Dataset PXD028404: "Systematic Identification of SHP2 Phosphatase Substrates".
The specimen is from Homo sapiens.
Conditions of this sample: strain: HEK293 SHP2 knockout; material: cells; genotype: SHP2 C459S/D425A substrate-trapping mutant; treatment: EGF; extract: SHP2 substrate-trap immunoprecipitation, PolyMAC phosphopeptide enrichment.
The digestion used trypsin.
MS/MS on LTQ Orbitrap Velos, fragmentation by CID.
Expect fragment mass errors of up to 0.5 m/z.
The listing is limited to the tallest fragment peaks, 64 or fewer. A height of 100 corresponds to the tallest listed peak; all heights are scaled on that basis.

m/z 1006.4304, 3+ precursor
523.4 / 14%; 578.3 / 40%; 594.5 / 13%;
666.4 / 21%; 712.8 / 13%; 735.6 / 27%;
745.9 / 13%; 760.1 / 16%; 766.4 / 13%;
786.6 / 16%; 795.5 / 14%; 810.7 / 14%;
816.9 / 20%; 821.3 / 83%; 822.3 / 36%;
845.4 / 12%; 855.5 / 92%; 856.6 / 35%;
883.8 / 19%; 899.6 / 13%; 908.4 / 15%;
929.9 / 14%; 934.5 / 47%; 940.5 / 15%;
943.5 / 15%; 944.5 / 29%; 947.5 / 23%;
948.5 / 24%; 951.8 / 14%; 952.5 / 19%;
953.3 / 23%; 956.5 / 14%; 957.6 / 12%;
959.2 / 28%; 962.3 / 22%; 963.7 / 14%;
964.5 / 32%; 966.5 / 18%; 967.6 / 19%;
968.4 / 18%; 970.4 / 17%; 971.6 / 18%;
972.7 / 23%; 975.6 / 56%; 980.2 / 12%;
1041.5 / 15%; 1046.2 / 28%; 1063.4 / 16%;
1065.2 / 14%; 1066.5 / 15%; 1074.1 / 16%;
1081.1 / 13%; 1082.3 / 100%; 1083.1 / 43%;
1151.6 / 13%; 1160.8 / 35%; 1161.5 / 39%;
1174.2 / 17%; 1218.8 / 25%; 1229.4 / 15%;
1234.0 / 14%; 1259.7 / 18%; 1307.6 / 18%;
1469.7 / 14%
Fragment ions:
- 578.3: y6
- 821.3: y7 +Y[Phospho]
- 934.5: y8 +I
- 1063.4: y9 +E
- 1469.7: y12 +YDQ
- 735.6: y12++
- 816.9: y13++ +Y
- 845.4: y14++ +G
- 1082.3: y19++
- 1259.7: y23++
- 855.5: b9
- 822.3: y7 13C
Suggested sequence: AALDEAQGVGLDSTGYYDQEIY[Phospho]GGSDSR
Probability correct: 0.90
Mods: phosphorylation on Y22
Molecular formula: C124H186N33O53P
Calculated monoisotopic mass: 3016.2611 Da
Cleavages seen: 9 of 27
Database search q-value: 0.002
Protein's organism: Homo sapiens